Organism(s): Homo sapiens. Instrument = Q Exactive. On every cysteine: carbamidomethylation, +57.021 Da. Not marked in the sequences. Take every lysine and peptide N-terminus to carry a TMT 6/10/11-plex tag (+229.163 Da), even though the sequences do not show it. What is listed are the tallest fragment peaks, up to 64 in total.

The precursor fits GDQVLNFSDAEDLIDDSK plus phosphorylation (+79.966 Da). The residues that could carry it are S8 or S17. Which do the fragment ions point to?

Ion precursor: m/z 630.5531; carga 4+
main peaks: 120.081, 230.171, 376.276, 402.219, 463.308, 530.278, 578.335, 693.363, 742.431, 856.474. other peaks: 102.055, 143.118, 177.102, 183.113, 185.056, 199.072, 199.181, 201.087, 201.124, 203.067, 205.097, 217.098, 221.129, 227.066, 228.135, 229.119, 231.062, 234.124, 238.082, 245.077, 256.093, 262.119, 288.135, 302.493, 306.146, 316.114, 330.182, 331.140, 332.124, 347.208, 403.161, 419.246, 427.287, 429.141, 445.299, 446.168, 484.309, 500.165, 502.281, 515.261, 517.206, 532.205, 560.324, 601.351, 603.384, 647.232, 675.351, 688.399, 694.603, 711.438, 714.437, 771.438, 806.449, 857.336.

The site that agrees with y2 at 463.308, y3 at 578.335 and y4 at 693.363 is S8 and not S17. Assigned site S8: GDQVLNFS[Phospho]DAEDLIDDSK.

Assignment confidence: very strong
Peak identities: 102.055 (Imm-E), 120.081 (Imm-F), 185.056 (internal DS-H2O), 201.087 (internal AE), 201.124 (internal DL-CO), 203.067 (internal DS), 227.066 (internal ED-H2O), 228.135 (internal QV), 229.119 (internal DL), 230.171 (intact tag), 231.062 (internal DD), 234.124 (internal NF-CO), 245.077 (internal ED), 262.119 (internal NF), 316.114 (internal DAE), 376.276 (y1), 402.219 (b2), 445.299 (y2-H2O), 463.308 (y2), 502.281 (a3), 530.278 (b3), 560.324 (y3-H2O), 578.335 (y3), 675.351 (y4-H2O), 693.363 (y4), 714.437 (a5), 742.431 (b5), 806.449 (y5), 856.474 (b6)